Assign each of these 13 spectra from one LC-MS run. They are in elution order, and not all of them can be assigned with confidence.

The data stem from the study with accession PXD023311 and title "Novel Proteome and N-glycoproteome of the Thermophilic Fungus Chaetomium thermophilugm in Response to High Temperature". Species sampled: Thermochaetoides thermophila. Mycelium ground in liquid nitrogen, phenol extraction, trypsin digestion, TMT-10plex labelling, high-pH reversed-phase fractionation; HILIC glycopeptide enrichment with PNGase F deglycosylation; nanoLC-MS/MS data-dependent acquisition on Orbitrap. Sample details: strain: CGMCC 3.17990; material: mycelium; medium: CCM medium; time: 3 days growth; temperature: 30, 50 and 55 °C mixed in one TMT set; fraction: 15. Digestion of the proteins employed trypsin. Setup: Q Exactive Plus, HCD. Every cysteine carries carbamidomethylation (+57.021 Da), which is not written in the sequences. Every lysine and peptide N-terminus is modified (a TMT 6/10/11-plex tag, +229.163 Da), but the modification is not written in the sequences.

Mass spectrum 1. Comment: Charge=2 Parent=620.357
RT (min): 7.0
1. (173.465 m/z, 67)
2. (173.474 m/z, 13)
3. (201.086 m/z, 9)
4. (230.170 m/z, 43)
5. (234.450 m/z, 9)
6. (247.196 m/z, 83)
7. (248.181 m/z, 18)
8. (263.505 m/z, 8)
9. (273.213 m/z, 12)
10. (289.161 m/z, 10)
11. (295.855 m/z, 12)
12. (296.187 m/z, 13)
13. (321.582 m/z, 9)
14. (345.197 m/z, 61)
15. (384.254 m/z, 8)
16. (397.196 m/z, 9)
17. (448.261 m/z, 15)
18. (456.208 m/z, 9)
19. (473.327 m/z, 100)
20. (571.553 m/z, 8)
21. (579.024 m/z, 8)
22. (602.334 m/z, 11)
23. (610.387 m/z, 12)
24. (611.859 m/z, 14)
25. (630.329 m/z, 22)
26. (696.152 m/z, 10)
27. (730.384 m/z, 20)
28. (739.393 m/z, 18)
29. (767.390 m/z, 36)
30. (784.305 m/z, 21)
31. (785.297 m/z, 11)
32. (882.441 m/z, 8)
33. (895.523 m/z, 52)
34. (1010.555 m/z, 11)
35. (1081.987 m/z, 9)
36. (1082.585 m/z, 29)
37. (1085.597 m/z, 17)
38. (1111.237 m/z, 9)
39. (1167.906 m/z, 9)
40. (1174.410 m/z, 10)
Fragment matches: whole tag = 230.170 | b1 = 345.197 | y6²⁺ = 448.261 | y2 = 473.327 | a4 = 602.334 | y3 = 610.387 | b4 = 630.329 | a5 = 739.393 | b5 = 767.390 | y6 = 895.523
Matches:
1) DPTSHPK 0.65
2) other 0.35

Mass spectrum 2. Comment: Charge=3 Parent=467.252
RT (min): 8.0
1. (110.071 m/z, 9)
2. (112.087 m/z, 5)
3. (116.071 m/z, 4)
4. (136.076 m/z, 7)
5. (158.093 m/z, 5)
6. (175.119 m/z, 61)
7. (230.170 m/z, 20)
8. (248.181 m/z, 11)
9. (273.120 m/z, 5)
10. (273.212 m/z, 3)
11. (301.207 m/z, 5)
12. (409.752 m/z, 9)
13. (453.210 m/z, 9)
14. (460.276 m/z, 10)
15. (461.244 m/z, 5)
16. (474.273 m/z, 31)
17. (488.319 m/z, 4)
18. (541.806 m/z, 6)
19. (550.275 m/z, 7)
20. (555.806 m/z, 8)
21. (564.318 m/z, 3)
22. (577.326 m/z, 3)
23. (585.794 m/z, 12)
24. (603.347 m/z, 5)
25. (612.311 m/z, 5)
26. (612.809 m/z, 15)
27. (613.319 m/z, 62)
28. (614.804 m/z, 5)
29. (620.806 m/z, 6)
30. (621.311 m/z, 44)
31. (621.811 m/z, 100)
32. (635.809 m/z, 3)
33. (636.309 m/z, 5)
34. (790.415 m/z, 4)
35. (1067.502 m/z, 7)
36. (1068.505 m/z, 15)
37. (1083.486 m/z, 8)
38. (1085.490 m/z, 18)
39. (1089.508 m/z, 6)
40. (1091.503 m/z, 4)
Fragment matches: immonium R-NH3 = 112.087 | immonium Y = 136.076 | y1-NH3 = 158.093 | y1 = 175.119 | whole tag = 230.170 | y2-NH3 = 273.120 | a1 = 273.212 | b1 = 301.207 | b3²⁺ = 409.752 | y3 = 453.210 | b4²⁺ = 474.273 | y6²⁺ = 550.275 | b5²⁺ = 555.806 | b6²⁺ = 613.319
Matches:
1) ACKEYDR 0.99
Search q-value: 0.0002

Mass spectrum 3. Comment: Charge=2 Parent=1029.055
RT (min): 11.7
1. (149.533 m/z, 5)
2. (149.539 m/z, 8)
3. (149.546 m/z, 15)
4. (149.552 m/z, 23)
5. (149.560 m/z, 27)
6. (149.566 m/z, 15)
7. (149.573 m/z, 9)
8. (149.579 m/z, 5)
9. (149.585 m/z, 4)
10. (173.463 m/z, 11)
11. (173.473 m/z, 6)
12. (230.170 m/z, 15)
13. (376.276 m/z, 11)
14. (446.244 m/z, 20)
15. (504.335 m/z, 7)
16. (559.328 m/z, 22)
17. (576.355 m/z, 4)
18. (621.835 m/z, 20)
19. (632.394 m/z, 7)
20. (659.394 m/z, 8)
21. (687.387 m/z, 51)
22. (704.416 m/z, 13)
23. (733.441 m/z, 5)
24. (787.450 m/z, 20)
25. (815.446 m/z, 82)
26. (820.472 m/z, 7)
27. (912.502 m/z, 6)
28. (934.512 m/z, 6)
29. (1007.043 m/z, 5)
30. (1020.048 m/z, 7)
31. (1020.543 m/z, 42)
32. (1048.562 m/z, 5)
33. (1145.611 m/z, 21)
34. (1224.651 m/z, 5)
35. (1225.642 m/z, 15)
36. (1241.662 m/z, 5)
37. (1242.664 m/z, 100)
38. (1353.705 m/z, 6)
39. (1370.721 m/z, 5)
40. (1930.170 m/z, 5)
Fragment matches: whole tag = 230.170 | y1 = 376.276 | b2 = 446.244 | y2 = 504.335 | b3 = 559.328 | y9²⁺ = 621.835 | y3 = 632.394 | a4 = 659.394 | b4 = 687.387 | y4 = 733.441 | a5 = 787.450 | b5 = 815.446 | y5 = 820.472 | b6 = 912.502 | y6 = 934.512 | precursor-H2O²⁺ = 1020.048 | precursor-NH3²⁺ = 1020.543 | y7 = 1048.562 | y8 = 1145.611 | y9-H2O = 1224.651 | y9-NH3 = 1225.642 | y9 = 1242.664 | y10-NH3 = 1353.705 | y10 = 1370.721
Matches:
1) SELQQPPNNSTQQK 0.99
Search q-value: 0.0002

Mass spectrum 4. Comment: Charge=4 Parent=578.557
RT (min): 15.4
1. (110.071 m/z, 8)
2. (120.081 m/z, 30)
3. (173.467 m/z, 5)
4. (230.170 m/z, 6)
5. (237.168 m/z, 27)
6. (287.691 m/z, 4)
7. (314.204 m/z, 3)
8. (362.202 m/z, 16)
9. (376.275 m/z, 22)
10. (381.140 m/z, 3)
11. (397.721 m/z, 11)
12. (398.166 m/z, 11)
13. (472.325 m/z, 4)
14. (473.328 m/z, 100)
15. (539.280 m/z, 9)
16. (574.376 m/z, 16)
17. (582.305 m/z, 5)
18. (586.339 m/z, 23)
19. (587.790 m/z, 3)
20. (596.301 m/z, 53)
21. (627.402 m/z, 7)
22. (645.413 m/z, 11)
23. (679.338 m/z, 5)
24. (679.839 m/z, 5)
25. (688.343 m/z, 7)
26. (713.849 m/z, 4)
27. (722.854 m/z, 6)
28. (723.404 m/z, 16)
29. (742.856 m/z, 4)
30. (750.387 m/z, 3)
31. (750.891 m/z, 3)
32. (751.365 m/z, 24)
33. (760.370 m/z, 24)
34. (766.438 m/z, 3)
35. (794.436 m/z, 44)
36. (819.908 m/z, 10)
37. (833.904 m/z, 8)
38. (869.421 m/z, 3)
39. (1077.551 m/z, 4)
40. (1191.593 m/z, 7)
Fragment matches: immonium H = 110.071 | immonium F = 120.081 | whole tag = 230.170 | y2²⁺ = 237.168 | y3²⁺ = 287.691 | y4-H2O²⁺ = 314.204 | b4²⁺ = 362.202 | y1 = 376.275 | b5²⁺ = 397.721 | int. PGEN = 398.166 | y2 = 473.328 | b8²⁺ = 539.280 | y3 = 574.376 | b3 = 586.339 | b9-NH3²⁺ = 587.790 | b9²⁺ = 596.301 | y4-H2O = 627.402 | y4 = 645.413 | b11-H2O²⁺ = 679.338 | b11-H2O²⁺ M+1 = 679.839 | b11²⁺ = 688.343 | b12-H2O²⁺ = 722.854 | b4 = 723.404 | y13-H2O²⁺ = 750.387 | y13-H2O²⁺ M+1 = 750.891 | b13-H2O²⁺ = 751.365 | b13²⁺ = 760.370 | a5 = 766.438 | b5 = 794.436 | b14²⁺ = 833.904 | b15²⁺ = 869.421 | b8 = 1077.551 | b9 = 1191.593
Matches:
1) DIQHAPGENPSSGFATPK 0.99
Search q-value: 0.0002

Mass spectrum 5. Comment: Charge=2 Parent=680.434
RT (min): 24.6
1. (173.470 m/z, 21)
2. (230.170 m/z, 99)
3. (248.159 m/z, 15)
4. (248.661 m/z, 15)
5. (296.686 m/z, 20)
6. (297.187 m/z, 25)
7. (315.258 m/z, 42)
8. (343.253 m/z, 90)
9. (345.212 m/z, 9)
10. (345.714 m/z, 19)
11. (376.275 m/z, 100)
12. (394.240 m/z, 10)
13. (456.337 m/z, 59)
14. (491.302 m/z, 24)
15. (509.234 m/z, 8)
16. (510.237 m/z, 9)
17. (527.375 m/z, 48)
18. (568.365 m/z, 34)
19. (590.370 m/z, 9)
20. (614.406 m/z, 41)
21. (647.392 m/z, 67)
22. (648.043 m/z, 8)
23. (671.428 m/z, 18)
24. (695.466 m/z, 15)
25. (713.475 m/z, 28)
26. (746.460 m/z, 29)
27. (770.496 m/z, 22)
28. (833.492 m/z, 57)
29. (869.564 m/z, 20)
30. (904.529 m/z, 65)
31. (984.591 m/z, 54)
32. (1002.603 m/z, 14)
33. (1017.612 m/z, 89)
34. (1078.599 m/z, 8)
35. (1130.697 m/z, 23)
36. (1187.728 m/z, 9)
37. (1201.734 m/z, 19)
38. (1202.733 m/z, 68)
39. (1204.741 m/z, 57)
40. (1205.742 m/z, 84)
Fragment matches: whole tag = 230.170 | a1 = 315.258 | b1 = 343.253 | y1 = 376.275 | b2 = 456.337 | y2 = 491.302 | b3 = 527.375 | y3 = 590.370 | b4 = 614.406 | y4 = 647.392 | precursor-H2O²⁺ = 671.428 | b5-H2O = 695.466 | b5 = 713.475 | y5 = 746.460 | b6 = 770.496 | y6 = 833.492 | b7 = 869.564 | y7 = 904.529 | b8 = 984.591 | y8 = 1017.612
Matches:
1) ILASVGVDK 0.99
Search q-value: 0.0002

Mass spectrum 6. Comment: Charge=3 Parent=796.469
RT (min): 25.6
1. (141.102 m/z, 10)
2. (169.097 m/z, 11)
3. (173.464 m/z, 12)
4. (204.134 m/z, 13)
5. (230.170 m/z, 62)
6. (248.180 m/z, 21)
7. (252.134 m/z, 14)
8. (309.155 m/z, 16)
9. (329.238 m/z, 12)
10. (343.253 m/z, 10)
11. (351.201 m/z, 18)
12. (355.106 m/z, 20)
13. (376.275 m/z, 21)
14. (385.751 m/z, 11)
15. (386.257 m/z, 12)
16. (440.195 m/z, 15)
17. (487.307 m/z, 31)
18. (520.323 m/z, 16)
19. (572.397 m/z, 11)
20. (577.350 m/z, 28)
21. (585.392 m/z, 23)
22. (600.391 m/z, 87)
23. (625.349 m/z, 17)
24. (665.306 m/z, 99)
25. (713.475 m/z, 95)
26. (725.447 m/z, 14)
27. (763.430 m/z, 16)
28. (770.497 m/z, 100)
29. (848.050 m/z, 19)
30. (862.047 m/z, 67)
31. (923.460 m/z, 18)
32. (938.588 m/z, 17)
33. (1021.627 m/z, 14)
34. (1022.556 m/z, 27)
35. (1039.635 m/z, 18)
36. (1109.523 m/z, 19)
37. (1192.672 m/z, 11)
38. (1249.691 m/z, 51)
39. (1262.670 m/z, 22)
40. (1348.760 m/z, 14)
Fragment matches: nothing assigned
Matches: unknown

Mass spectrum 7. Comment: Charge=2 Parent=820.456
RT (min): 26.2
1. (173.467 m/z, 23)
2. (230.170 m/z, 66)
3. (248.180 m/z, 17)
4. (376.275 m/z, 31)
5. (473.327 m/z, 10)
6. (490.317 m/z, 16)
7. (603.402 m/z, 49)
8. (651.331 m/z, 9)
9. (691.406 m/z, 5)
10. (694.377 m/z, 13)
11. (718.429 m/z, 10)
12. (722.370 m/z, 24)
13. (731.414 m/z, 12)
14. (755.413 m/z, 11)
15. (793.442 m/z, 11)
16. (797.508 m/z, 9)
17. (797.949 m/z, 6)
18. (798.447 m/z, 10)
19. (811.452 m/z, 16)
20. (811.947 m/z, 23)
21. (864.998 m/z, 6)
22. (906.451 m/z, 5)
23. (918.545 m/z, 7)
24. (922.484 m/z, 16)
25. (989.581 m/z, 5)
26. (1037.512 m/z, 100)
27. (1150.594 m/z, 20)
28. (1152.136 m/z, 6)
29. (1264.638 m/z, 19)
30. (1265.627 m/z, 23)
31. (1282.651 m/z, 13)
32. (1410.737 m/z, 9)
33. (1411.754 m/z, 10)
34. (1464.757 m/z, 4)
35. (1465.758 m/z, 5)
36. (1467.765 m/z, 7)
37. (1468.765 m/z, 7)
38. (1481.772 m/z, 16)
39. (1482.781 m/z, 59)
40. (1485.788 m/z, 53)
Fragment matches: nothing assigned
Matches: unknown

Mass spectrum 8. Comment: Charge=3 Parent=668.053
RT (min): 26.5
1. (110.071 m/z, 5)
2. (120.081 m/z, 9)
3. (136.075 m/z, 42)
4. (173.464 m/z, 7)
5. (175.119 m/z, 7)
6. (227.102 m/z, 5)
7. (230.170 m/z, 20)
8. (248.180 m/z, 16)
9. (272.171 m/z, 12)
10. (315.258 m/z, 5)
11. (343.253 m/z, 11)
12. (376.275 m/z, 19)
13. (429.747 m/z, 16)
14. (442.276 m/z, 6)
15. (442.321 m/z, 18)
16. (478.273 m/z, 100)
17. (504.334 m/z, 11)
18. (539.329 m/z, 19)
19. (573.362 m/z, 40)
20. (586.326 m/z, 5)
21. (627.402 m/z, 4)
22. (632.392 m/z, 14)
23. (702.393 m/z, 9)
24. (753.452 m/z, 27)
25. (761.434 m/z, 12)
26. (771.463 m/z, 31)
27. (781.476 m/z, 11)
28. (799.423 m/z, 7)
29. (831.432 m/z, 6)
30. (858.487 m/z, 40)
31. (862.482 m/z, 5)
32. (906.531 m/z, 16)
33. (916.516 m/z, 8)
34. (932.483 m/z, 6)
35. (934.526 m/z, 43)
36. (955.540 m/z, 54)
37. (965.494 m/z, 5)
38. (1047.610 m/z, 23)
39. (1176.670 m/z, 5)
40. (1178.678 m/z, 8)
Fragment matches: immonium Y = 136.075 | int. PE = 227.102 | whole tag = 230.170 | a1 = 315.258 | b1 = 343.253 | y1 = 376.275 | y5²⁺ = 429.747 | b2 = 442.321 | y6²⁺ = 478.273 | y2 = 504.334 | b3 = 573.362 | y3 = 632.392 | b5-H2O = 753.452 | y4 = 761.434 | b5 = 771.463 | y5 = 858.487 | a6 = 906.531 | b6-H2O = 916.516 | b6 = 934.526 | y6 = 955.540 | b7 = 1047.610
Matches:
1) IVMPTYLPPEQQK 0.99
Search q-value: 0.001

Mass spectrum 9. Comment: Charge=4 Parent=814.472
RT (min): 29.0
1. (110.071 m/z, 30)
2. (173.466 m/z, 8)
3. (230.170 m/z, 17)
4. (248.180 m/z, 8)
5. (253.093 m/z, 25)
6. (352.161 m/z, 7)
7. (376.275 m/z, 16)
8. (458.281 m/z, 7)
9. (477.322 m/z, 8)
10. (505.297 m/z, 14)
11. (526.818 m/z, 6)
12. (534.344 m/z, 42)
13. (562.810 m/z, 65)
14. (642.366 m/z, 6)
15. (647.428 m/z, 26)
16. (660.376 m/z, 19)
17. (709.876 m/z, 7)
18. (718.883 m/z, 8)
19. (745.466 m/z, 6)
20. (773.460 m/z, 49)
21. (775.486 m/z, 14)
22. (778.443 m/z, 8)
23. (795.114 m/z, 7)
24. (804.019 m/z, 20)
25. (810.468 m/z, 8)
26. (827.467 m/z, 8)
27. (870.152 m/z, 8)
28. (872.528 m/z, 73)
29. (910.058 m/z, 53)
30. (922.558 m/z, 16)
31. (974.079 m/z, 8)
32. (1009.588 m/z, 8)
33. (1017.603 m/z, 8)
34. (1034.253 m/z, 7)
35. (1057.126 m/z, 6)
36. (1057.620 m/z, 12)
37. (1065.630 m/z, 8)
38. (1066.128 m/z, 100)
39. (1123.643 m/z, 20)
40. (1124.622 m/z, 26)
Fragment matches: immonium H = 110.071 | whole tag = 230.170 | int. HD = 253.093 | int. VHD = 352.161 | y1 = 376.275 | b2 = 458.281 | y2 = 477.322 | b7²⁺ = 505.297 | y3 = 534.344 | b8²⁺ = 562.810 | b4-H2O = 642.366 | y4 = 647.428 | b4 = 660.376 | b11-H2O²⁺ = 709.876 | b11²⁺ = 718.883 | a5 = 745.466 | b5 = 773.460 | y5 = 775.486 | b17³⁺ = 778.443 | y17³⁺ = 795.114 | y10²⁺ = 804.019 | b18³⁺ = 827.467 | b19³⁺ = 870.152 | b6 = 872.528 | y12²⁺ = 910.058 | y6 = 922.558 | y13²⁺ = 974.079 | b7 = 1009.588 | y14²⁺ = 1017.603 | y15-H2O²⁺ = 1057.126 | y15-NH3²⁺ = 1057.620 | y15²⁺ = 1066.128 | y16²⁺ = 1123.643 | b8 = 1124.622
Matches:
1) LDTTLVHDPSQPDKLTLFQLGTK 0.99
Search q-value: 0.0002

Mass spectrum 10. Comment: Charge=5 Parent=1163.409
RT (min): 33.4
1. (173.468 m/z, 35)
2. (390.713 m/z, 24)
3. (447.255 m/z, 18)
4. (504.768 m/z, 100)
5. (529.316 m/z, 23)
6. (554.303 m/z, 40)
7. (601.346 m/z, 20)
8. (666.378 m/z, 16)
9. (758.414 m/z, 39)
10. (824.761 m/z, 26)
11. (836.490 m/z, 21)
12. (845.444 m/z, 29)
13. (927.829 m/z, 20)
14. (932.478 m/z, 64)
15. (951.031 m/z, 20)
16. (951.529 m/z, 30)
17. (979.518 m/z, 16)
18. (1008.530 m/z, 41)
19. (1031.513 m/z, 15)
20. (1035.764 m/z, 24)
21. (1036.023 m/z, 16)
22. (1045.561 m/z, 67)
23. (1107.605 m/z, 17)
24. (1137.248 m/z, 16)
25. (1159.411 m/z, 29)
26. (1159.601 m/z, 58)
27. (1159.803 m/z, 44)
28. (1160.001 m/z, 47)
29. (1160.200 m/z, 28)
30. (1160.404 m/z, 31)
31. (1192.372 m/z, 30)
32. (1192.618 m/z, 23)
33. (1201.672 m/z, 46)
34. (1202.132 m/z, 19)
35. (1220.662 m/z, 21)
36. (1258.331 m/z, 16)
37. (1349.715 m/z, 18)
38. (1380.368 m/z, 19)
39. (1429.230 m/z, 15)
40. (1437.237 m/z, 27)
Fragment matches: nothing assigned
Matches: unknown

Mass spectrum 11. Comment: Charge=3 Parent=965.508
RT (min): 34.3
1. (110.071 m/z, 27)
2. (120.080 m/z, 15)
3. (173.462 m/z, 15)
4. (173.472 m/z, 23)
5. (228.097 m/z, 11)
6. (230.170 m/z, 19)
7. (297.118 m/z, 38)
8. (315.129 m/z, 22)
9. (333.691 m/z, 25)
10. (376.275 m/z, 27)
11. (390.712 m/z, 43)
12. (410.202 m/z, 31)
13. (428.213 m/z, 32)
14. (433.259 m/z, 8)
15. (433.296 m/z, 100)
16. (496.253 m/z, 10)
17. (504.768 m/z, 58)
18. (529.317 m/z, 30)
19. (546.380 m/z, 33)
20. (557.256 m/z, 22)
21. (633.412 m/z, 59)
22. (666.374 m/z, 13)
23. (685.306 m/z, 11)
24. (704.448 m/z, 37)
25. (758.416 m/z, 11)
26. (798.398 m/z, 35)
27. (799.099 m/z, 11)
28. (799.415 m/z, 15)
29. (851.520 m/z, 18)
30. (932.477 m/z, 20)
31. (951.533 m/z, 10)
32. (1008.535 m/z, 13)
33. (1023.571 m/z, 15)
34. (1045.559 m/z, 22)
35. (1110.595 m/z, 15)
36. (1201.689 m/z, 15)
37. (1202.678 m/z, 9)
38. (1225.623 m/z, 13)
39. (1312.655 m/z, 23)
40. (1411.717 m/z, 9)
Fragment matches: nothing assigned
Matches: no confident match

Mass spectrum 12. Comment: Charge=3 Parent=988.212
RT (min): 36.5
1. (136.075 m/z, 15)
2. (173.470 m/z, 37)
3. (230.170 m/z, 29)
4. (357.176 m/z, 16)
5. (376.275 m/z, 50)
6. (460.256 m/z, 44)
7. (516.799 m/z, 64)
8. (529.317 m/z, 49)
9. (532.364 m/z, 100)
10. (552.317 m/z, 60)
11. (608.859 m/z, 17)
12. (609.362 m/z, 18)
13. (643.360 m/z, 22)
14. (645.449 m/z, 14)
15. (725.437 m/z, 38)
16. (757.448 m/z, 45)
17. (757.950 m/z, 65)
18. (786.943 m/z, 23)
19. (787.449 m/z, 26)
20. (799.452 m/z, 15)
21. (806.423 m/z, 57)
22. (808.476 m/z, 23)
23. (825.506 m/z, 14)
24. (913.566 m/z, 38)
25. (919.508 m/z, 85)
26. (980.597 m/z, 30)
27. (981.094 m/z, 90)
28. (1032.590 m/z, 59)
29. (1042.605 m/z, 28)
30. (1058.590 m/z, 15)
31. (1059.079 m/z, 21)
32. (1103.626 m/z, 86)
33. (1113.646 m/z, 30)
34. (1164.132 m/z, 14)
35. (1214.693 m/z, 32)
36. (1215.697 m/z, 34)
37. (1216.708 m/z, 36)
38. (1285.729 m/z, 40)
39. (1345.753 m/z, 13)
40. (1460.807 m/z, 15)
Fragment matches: nothing assigned
Matches: no confident match

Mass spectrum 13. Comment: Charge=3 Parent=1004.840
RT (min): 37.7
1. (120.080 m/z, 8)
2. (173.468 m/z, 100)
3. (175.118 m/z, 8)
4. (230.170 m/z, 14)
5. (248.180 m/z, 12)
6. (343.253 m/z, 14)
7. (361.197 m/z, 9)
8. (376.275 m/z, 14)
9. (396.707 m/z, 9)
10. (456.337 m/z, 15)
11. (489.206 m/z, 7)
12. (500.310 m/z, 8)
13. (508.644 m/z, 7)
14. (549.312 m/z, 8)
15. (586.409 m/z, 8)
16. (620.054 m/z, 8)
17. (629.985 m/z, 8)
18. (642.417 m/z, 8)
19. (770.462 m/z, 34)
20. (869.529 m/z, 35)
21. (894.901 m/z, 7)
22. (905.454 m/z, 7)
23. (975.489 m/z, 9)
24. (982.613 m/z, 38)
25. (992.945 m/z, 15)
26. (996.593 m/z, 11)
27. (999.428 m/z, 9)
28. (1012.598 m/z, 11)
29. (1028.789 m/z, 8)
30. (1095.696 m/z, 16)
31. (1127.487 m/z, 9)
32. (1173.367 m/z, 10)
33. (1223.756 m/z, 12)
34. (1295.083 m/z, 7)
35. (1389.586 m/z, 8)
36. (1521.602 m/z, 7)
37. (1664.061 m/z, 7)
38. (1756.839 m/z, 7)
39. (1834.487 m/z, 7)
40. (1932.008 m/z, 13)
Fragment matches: immonium F = 120.080 | y1 = 175.118 | whole tag = 230.170 | b1 = 343.253 | y2 = 361.197 | b5 = 770.462 | b6 = 869.529 | b7 = 982.613 | y7 = 999.428 | b8 = 1095.696 | y8 = 1127.487 | b9 = 1223.756 | y10 = 1389.586
Matches:
1) LNVVDVLLQQSNADFQETM[+15.9949]NFWR 0.99
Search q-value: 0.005